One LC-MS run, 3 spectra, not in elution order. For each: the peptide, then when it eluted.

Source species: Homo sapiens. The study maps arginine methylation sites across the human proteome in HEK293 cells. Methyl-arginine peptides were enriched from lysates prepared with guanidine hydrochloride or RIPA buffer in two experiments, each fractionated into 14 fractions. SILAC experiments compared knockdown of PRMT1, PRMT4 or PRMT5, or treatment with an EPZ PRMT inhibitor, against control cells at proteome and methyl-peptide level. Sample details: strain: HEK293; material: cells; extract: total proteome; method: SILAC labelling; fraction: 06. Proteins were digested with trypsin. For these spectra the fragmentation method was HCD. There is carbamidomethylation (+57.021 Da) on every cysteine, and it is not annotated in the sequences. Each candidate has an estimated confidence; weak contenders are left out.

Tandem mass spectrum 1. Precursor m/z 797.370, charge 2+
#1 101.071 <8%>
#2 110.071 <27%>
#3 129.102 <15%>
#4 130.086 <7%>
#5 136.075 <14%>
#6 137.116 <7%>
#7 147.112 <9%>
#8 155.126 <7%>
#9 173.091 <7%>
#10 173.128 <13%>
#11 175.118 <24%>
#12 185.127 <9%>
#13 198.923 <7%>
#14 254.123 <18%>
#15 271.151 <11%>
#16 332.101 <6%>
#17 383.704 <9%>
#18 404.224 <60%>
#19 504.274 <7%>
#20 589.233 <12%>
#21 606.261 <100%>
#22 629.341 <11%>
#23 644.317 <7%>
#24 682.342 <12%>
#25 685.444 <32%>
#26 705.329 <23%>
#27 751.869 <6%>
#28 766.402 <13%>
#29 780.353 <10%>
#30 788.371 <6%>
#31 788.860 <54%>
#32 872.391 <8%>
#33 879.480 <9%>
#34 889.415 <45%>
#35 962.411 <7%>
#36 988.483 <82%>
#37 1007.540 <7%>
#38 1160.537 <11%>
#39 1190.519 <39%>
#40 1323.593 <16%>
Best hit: NRYGDVPCLDQTR
Posterior probability: 99%
Other possibilities: none found
Fragment ions:
#1 101.071 <8%> Imm-Q
#2 110.071 <27%> unknown
#3 129.102 <15%> unknown
#4 130.086 <7%> unknown
#5 136.075 <14%> Imm-Y
#6 137.116 <7%> unknown
#7 147.112 <9%> unknown
#8 155.126 <7%> unknown
#9 173.091 <7%> unknown
#10 173.128 <13%> unknown
#11 175.118 <24%> y1
#12 185.127 <9%> unknown
#13 198.923 <7%> unknown
#14 254.123 <18%> b2-17
#15 271.151 <11%> b2
#16 332.101 <6%> unknown
#17 383.704 <9%> unknown
#18 404.224 <60%> y3
#19 504.274 <7%> unknown
#20 589.233 <12%> b5-17
#21 606.261 <100%> b5
#22 629.341 <11%> unknown
#23 644.317 <7%> unknown
#24 682.342 <12%> unknown
#25 685.444 <32%> unknown
#26 705.329 <23%> b6
#27 751.869 <6%> unknown
#28 766.402 <13%> unknown
#29 780.353 <10%> unknown
#30 788.371 <6%> parent-18^2
#31 788.860 <54%> parent-17^2
#32 872.391 <8%> y7-17
#33 879.480 <9%> unknown
#34 889.415 <45%> y7
#35 962.411 <7%> b8
#36 988.483 <82%> y8
#37 1007.540 <7%> unknown
#38 1160.537 <11%> y10
#39 1190.519 <39%> b10
#40 1323.593 <16%> y11
RT: 30.7 min

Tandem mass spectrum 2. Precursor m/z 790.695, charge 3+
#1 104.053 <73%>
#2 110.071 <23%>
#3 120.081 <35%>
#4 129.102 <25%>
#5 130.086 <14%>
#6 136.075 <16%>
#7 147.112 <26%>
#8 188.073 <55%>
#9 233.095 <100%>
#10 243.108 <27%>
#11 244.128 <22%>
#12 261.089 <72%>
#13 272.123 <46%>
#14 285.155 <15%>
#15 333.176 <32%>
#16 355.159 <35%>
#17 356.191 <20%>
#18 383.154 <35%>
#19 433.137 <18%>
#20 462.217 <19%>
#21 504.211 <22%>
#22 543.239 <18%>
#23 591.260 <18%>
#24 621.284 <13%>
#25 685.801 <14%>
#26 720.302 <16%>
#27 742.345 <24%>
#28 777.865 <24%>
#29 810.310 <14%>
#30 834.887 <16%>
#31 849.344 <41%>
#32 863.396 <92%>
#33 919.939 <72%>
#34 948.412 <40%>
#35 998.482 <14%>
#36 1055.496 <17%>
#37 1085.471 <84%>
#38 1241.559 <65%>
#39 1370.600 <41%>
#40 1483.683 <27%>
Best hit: MEN[+0.9840]GVLGNALEGVHVEEEEGEK
Posterior probability: 99%
Other possibilities: none found
Fragment ions:
#1 104.053 <73%> Imm-M
#2 110.071 <23%> Imm-H
#3 120.081 <35%> unknown
#4 129.102 <25%> y1-18
#5 130.086 <14%> y1-17
#6 136.075 <16%> unknown
#7 147.112 <26%> y1
#8 188.073 <55%> unknown
#9 233.095 <100%> a2
#10 243.108 <27%> internal GNA
#11 244.128 <22%> unknown
#12 261.089 <72%> b2
#13 272.123 <46%> internal N[+0.9840]GV
#14 285.155 <15%> internal LGN
#15 333.176 <32%> y3
#16 355.159 <35%> unknown
#17 356.191 <20%> internal LGNA
#18 383.154 <35%> unknown
#19 433.137 <18%> b4
#20 462.217 <19%> y4
#21 504.211 <22%> unknown
#22 543.239 <18%> y9^2
#23 591.260 <18%> y5
#24 621.284 <13%> y11^2
#25 685.801 <14%> y12^2
#26 720.302 <16%> y6
#27 742.345 <24%> y13^2
#28 777.865 <24%> y14^2
#29 810.310 <14%> unknown
#30 834.887 <16%> y15^2
#31 849.344 <41%> y7
#32 863.396 <92%> y16^2
#33 919.939 <72%> y17^2
#34 948.412 <40%> y8
#35 998.482 <14%> unknown
#36 1055.496 <17%> y20^2
#37 1085.471 <84%> y9
#38 1241.559 <65%> y11
#39 1370.600 <41%> y12
#40 1483.683 <27%> y13
RT: 56.2 min

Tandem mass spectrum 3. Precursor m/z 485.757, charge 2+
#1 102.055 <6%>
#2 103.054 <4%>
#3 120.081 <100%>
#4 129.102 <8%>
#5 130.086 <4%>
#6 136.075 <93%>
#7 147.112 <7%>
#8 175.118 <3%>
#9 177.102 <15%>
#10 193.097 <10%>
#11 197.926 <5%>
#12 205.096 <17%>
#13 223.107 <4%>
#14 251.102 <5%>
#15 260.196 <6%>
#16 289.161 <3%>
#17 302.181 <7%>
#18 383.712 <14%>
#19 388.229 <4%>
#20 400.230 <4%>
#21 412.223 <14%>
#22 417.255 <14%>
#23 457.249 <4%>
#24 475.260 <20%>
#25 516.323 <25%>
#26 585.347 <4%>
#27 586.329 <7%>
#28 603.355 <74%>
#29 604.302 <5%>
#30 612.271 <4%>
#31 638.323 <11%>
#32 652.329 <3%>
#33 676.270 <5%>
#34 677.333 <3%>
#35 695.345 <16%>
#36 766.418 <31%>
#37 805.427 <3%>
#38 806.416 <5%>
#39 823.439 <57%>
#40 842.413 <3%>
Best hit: FGYSVNRK
Posterior probability: 99%
Other possibilities: none found
Fragment ions:
#1 102.055 <6%> unknown
#2 103.054 <4%> unknown
#3 120.081 <100%> Imm-F
#4 129.102 <8%> y1-18
#5 130.086 <4%> y1-17
#6 136.075 <93%> Imm-Y
#7 147.112 <7%> y1
#8 175.118 <3%> unknown
#9 177.102 <15%> a2
#10 193.097 <10%> unknown
#11 197.926 <5%> unknown
#12 205.096 <17%> b2
#13 223.107 <4%> internal YS-28
#14 251.102 <5%> internal YS
#15 260.196 <6%> unknown
#16 289.161 <3%> unknown
#17 302.181 <7%> y5^2
#18 383.712 <14%> y6^2
#19 388.229 <4%> unknown
#20 400.230 <4%> y3-17
#21 412.223 <14%> y7^2
#22 417.255 <14%> y3
#23 457.249 <4%> internal SVNR
#24 475.260 <20%> unknown
#25 516.323 <25%> y4
#26 585.347 <4%> y5-18
#27 586.329 <7%> y5-17
#28 603.355 <74%> y5
#29 604.302 <5%> unknown
#30 612.271 <4%> unknown
#31 638.323 <11%> unknown
#32 652.329 <3%> unknown
#33 676.270 <5%> unknown
#34 677.333 <3%> unknown
#35 695.345 <16%> unknown
#36 766.418 <31%> y6
#37 805.427 <3%> y7-18
#38 806.416 <5%> y7-17
#39 823.439 <57%> y7
#40 842.413 <3%> unknown
RT: 14.8 min